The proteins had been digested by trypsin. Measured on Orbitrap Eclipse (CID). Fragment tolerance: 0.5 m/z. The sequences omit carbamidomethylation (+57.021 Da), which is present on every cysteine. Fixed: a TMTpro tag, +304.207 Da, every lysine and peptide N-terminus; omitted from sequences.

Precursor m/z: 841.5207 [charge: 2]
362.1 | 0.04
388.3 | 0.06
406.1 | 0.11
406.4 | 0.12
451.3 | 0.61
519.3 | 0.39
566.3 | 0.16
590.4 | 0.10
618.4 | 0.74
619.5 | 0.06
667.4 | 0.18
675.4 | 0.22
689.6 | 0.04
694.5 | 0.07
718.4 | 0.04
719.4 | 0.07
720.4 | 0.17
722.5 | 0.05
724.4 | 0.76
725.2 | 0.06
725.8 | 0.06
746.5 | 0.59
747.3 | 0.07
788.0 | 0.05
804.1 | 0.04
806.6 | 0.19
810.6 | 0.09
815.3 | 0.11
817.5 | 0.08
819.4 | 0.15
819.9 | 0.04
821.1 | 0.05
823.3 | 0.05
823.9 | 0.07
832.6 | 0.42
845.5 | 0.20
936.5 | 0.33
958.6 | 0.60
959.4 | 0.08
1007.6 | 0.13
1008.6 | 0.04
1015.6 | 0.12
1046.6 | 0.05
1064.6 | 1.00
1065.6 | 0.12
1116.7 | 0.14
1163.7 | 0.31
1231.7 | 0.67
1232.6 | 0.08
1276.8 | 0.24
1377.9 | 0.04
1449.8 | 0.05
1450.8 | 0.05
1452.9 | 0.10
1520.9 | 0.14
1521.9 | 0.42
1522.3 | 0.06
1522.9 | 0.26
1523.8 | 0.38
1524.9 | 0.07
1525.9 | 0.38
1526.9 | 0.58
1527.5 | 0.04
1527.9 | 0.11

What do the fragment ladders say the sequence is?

Given a precursor m/z of 841.5207 and a charge of 2+, the neutral mass equals 1681.027 Da.

y ladder, starting at 19.018 for water plus a proton, read from the C-terminus:
y1 451.3: +432.3 = K(+304.21)
y2 566.3: +115.0 = D
y3 667.4: +101.1 = T
y4 724.4: +57.0 = G
y6 936.5: +212.1 = a gap, perhaps D + P, or L/I + V
y7 1007.6: +71.1 = A
y8 1064.6: +57.0 = G
y9 1163.7: +99.1 = V
y10 1276.8: +113.1 = L/I
Difference between MH+ and the last y ion: 405.2 = T with the terminal +304.21

The b ions, taken from the N-terminus, build up from a proton (1.007):
b1 406.4: +405.4 = T with the terminal +304.21
b2 519.3: +112.9 = L/I
b3 618.4: +99.1 = V
b4 675.4: +57.0 = G
b5 746.5: +71.1 = A
b6 845.5: +99.0 = V
b7 958.6: +113.1 = L/I
b8 1015.6: +57.0 = G
b9 1116.7: +101.1 = T
b10 1231.7: +115.0 = D
Going from the last b ion to the whole peptide (MH+ minus water): 432.3 = K(+304.21)

The peptide that matches is TLVGAVLGTDK, with a calculated mass of 1681.027 Da. The ladders do not distinguish L from I.

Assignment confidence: firm
Peak assignments: 1064.6 = y(8), 724.4 = y(4), 618.4 = b(3), 1231.7 = b(10), 451.3 = y(1), 958.6 = b(7), 746.5 = b(5), 832.6 = precursor-H2O^2+, 519.3 = b(2), 936.5 = y(6), 1163.7 = y(9), 1276.8 = y(10), 675.4 = b(4), 845.5 = b(6), 667.4 = y(3), 566.3 = y(2), 819.4 = y(5)-H2O, 1116.7 = b(9), 1007.6 = y(7), 1015.6 = b(8), 406.4 = b(1), 1065.6 = y(8) iso1, 590.4 = a(3), 1232.6 = b(10) iso1, 959.4 = b(7) iso1, 817.5 = a(6), 747.3 = b(5) iso1, 619.5 = b(3) iso1, 1046.6 = y(8)-H2O, 718.4 = a(5), 1008.6 = y(7) iso1